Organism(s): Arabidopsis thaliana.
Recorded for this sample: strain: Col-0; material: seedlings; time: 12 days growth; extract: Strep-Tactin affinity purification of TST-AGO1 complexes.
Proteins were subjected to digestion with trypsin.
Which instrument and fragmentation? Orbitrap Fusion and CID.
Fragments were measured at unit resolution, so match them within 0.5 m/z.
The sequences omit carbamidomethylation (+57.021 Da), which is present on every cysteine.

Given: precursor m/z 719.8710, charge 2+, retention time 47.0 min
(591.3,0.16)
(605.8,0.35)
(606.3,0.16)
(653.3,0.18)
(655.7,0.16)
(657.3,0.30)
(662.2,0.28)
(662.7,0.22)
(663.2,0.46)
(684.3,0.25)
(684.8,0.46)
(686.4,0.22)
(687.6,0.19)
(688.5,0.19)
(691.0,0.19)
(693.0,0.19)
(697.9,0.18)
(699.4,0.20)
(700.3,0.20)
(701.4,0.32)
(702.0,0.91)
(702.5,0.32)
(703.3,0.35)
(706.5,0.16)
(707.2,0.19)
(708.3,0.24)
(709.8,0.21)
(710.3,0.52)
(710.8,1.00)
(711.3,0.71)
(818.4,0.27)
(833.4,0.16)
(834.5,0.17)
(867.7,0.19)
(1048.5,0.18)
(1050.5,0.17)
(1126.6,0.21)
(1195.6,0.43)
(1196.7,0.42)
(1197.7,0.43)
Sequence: AGALENFKNAFEK, probability 0.90
PTMs: none; Theoretical neutral mass: 1437.7252 Da; Mass error: +1.5 ppm; Backbone bonds with an ion: 3 of 12; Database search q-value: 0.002; Precursor neutral mass: 1437.727 Da
Matched peaks: precursor-H2O++ (710.8) | y12++ (684.8) | b7 (703.3) | b7-NH3 (686.4) | y9 (1126.6) | y5-NH3 (591.3)